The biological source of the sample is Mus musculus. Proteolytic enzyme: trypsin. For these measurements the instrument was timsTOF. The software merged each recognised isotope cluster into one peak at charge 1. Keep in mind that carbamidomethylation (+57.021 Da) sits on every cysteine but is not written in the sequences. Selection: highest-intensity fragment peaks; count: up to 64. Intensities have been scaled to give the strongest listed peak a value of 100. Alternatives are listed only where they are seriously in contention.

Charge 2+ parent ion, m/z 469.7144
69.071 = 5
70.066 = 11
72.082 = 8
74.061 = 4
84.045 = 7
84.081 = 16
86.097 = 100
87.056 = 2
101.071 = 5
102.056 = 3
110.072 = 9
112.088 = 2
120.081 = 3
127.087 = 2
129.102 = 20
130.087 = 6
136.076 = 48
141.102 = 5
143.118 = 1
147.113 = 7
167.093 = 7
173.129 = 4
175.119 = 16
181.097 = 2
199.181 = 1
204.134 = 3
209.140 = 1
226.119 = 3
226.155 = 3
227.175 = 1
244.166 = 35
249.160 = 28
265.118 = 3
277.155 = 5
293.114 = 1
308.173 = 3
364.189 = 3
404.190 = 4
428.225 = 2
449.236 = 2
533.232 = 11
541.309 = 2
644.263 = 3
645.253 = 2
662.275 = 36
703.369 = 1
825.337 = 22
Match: IYEENDR (confidence 99%)
Modified residues: none
Formula: C39H59N11O16
Calculated mass: 937.4141 Da
Matched intensity: 62%
Bonds covered: 5 of 6
Protein: Secretogranin-3 (Scg3, P47867)
Residues: 162-168
Species: Mus musculus
Measured neutral mass: 937.414 Da
Fragment annotation:
y1	175.12
y3	404.19
y4	533.23
y5	662.28
y6	825.34
b2	277.16
y5-18	644.26
y5-17	645.25
a2	249.16
int YE-28	265.12
int YE	293.11
Imm-E-18	84.05
Imm-L/I	86.10
Imm-N	87.06
Imm-E	102.06
Imm-R-17	112.09
Imm-Y	136.08